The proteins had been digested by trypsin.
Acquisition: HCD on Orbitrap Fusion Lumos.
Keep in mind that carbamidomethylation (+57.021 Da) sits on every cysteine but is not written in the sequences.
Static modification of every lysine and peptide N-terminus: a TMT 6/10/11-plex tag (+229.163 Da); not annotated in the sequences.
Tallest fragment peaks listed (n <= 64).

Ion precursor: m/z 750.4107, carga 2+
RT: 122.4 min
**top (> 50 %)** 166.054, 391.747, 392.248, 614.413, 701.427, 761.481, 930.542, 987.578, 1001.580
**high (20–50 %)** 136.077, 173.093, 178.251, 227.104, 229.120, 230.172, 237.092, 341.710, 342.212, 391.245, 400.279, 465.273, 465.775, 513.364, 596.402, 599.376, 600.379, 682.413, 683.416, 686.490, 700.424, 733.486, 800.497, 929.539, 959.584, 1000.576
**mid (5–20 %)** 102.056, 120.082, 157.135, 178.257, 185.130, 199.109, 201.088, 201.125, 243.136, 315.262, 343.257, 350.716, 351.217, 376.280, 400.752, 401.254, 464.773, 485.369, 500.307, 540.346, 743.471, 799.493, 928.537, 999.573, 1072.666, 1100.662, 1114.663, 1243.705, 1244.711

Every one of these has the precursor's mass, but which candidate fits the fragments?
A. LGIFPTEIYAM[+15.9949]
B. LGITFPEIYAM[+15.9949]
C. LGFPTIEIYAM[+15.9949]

Option B.

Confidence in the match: secure, 99%
Annotation: b7 987.578 | b4 614.413 | y1 166.054 | b5 761.481 | y2 237.092 | imm(Y) 136.077 | y2-CH4SO 173.093 | cleaved tag 230.172 | b3 513.364 | a7 959.584 | b2 400.279 | b4-H2O 596.402 | a5 733.486 | imm(E) 102.056 | b5-H2O 743.471 | b8 1100.662 | imm(F) 120.082 | a3 485.369 | b1 343.257 | a1 315.262 | a8 1072.666